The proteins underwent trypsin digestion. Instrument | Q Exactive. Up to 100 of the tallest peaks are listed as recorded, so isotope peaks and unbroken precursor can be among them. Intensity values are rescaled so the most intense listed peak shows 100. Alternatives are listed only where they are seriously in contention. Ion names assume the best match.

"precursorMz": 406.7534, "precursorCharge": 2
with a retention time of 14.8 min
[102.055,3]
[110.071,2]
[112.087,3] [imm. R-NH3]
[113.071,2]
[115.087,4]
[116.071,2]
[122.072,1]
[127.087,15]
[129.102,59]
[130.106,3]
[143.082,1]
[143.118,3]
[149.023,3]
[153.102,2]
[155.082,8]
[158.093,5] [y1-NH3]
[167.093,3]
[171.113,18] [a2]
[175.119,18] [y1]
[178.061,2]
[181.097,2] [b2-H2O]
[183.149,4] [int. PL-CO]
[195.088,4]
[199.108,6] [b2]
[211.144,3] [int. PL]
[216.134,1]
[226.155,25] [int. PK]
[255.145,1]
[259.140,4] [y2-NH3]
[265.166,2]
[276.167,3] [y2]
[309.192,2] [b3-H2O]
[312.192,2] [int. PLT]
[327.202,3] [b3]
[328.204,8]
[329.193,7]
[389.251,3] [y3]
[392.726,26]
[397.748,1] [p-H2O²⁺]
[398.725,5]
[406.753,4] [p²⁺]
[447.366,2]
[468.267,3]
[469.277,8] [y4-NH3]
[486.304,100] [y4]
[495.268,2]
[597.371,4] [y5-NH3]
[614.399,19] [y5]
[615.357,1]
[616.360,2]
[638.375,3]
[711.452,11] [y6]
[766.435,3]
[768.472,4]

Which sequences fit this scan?
1. TPKPLTR 99%

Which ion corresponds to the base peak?
The ion at m/z 486.304 is y4, corresponding to the last 4 residues (PLTR), charge 1+.

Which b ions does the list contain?
b2 and b3.

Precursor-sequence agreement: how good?
From the calculated m/z, 406.7531, an error of +0.8 ppm follows.